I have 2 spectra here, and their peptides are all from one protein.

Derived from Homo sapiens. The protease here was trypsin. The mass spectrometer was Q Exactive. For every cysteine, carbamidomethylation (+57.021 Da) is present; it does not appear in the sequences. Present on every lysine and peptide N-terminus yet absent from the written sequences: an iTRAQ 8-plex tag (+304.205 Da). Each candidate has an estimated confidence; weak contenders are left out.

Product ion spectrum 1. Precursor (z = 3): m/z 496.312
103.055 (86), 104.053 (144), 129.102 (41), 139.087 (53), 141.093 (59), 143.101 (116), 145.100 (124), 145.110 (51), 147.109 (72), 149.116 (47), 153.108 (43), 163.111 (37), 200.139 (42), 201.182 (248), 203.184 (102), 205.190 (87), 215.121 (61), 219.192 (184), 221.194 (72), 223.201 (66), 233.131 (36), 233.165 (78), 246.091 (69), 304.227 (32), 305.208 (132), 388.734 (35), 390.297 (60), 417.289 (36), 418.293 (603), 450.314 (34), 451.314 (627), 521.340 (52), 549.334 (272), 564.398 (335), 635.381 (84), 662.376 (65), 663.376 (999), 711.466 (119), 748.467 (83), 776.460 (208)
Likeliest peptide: LMNIFLK 99%
Marked peaks:
663.376  b(3)
451.314  y(1)
418.293  b(1)
564.398  y(2)
549.334  b(2)
776.460  b(4)
104.053  imm. M
305.208  whole tag
711.466  y(3)
635.381  a(3)
748.467  a(4)
246.091  internal MN
390.297  a(1)
521.340  a(2)

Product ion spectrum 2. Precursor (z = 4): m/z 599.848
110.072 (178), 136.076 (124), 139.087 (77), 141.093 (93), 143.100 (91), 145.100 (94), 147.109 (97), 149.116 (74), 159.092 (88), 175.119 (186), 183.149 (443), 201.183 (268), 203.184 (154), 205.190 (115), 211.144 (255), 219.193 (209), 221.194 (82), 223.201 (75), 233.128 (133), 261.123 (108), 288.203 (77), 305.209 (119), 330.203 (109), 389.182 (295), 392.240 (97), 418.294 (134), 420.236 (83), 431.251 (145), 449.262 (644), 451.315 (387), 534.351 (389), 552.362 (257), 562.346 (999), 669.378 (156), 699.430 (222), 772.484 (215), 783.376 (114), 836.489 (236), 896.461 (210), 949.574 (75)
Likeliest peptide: SGIPIVTSPYQIHFTK 99%
Marked peaks:
562.346  b(3)
449.262  b(2)
183.149  internal IP-CO
534.351  a(3)
451.315  y(1)
389.182  internal PYQ
552.362  y(2)
211.144  internal IP
836.489  y(4)
699.430  y(3)
772.484  b(5)
110.072  imm. H
669.378  y(8)^2
431.251  b(2)-H2O
233.128  internal PY-CO
136.076  imm. Y
305.209  whole tag
261.123  internal PY
392.240  b(1)
949.574  y(5)

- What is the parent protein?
  Complement C3 (C3, P01024).